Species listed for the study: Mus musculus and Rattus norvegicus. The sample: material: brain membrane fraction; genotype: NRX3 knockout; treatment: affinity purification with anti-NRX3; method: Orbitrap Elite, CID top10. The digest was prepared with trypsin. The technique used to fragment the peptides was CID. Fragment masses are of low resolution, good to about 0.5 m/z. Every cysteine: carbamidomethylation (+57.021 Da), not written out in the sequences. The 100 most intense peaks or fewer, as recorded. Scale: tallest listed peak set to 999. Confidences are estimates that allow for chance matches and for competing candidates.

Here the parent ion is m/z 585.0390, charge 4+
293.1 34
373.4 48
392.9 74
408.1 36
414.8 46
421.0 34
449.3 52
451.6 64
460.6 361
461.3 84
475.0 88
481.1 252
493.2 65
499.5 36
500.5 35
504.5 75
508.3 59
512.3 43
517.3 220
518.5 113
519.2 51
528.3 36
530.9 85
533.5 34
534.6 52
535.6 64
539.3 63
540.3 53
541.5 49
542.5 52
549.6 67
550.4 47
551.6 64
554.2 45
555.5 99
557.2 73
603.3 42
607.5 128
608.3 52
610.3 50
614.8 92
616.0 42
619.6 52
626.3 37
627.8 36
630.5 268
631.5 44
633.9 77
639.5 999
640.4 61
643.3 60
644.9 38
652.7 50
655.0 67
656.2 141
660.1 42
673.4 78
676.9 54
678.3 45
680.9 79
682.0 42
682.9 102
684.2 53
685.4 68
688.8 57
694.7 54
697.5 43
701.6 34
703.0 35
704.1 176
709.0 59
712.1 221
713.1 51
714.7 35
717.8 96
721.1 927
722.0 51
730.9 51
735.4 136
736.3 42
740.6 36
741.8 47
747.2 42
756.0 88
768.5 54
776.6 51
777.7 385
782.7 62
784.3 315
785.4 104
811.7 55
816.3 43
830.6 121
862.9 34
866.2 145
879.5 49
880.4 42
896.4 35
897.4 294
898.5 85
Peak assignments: 607.5 -> y5; 678.3 -> y6 +A; 735.4 -> y7 +G; 517.3 -> y10^2 +IGK; 639.5 -> y12^2 +ED; 721.1 -> y13^2 +Y; 481.1 -> y13^3; 777.7 -> y14^2 +L; 493.2 -> b4; 656.2 -> b5 +Y; 784.3 -> b6 +Q; 897.4 -> b7 +L; 830.6 -> b14^2; 866.2 -> b15^2 +A; 630.5 -> y12-18^2; 712.1 -> y13-18^2; 460.6 -> y4 or y9^2; 608.3 -> y5 isotope; 736.3 -> y7 isotope; 785.4 -> b6 isotope; 898.5 -> b7 isotope
Candidates:
* FTDEYQLYEDIGKGAFSVVR (prob. 99%)
Chemical formula: C107H157N25O34
Precursor mass error: -2.4 ppm
Intensity explained: 54%
Cleavages seen: 9 of 19
Order not fixed by the main ion series: F1-E4, E9-D10, I11-K13, F16-R20